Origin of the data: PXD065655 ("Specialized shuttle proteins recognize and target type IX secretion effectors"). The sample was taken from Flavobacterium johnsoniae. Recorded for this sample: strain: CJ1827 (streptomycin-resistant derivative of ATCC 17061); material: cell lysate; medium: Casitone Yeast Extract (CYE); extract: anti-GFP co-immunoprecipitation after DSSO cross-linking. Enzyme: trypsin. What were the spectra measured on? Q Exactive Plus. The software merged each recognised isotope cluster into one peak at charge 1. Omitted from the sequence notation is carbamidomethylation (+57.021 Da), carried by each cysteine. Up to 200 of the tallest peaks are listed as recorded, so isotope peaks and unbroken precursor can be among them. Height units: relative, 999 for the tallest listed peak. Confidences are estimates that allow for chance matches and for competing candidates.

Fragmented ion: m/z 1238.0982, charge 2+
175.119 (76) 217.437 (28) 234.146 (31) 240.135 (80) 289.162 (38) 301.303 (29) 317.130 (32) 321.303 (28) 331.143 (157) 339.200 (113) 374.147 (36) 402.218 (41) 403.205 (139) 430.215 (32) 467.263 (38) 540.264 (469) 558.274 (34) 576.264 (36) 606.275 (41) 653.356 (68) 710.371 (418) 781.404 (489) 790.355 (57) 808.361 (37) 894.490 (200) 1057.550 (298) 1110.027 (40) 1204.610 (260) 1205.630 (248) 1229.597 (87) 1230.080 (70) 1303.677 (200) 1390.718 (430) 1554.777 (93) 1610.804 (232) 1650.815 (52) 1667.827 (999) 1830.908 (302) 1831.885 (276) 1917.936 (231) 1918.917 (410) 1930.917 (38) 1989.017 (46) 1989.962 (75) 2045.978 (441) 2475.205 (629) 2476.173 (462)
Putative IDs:
  LGCVGASYGGYSVFYLAGIHNNR (very high)
PTMs: only the fixed ones | Molecular formula: C111H163N31O32S | Theoretical neutral mass: 2474.1801 Da | Precursor error: +0.7 ppm | Share of listed intensity explained: 68% | Bonds covered: 18 of 22 | Source protein: Dipeptidyl aminopeptidase/acylaminoacyl peptidase (SAMN05444388_111135, A0A1M5THK4) | Species: Flavobacterium johnsoniae | Measured neutral mass: 2474.182 Da | Order not fixed by the main ion series: L1-C3, G5-A6, G10-Y11
Ion assignments: y15 (1667.827) | y7 (781.404) | y4 (540.264) | y19 (2045.978) | y12 (1390.718) | y6 (710.371) | y16 (1830.908) | y9 (1057.550) | y10 (1204.610) | y14 (1610.804) | y17 (1917.936) | y8 (894.490) | y11 (1303.677) | b3 (331.143) | y3 (403.205) | prec-17^2 (1229.597) | y1 (175.119) | y5 (653.356) | b8-18 (790.355) | y15-17 (1650.815) | a4 (402.218) | y2 (289.162) | b8 (808.361) | int GCVG (374.147) | b6 (558.274) | b4 (430.215) | int GCV (317.130)